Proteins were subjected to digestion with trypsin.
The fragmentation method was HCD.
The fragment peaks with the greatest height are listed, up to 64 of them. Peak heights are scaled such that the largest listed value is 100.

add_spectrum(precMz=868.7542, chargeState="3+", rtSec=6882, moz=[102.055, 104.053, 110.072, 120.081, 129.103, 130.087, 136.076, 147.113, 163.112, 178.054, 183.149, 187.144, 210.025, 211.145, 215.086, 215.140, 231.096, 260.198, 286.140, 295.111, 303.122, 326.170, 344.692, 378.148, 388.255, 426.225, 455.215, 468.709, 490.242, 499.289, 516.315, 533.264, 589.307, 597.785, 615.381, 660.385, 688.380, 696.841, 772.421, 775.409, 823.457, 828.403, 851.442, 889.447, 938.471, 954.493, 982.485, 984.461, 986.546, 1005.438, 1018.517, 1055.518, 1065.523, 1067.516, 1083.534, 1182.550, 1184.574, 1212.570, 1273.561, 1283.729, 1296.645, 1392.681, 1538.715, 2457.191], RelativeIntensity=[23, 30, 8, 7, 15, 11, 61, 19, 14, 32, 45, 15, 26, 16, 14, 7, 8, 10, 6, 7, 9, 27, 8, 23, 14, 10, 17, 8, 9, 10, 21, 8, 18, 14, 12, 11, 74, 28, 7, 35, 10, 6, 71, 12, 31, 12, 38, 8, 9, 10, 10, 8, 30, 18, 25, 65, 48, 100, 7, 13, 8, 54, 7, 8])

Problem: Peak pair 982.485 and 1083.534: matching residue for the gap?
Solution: Taking the difference yields 101.049, in agreement with threonine (T), residue mass 101.048.

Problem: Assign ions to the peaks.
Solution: 147.113: y1; 260.198: y2; 388.255: y3; 516.315: y4; 615.381: y5; 775.409: y6; 938.471: y7; 1067.516: y8; 1182.550: y9; 1392.681: y11; 696.841: y11++; 490.242: b4; 589.307: b5; 688.380: b6; 344.692: b6++; 851.442: b7; 426.225: b7++; 982.485: b8; 1083.534: b9; 1212.570: b10; 129.103: y1-H2O; 130.087: y1-NH3; 499.289: y4-NH3; 1065.523: b9-H2O; 533.264: b9-H2O++; 597.785: b10-H2O++; 660.385: a6; 954.493: a8; 1184.574: a10; 183.149: int PI-CO; 211.145: int PI; 231.096: int TE; 295.111: int YM; 326.170: int PID; 455.215: int EPID; 102.055: immonium E; 104.053: immonium M; 120.081: immonium F; 136.076: immonium Y

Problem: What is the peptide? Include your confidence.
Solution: RGFEVVYMTEPIDEYC[Carbamidomethyl]VQQLK
Confidence in the match: confident

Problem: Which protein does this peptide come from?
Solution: Heat shock protein HSP 90-beta (HSP90AB1, P08238), residues 506 to 526.

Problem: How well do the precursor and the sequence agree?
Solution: The error is +0.3 ppm, given a calculated m/z of 868.7539.

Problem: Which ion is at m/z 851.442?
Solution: The peak at m/z 851.442 belongs to b7, i.e. the first 7 residues (RGFEVVY), charge 1+.

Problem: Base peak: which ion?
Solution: It is b10 at m/z 1212.570: the first 10 residues (RGFEVVYMTE), charge 1+.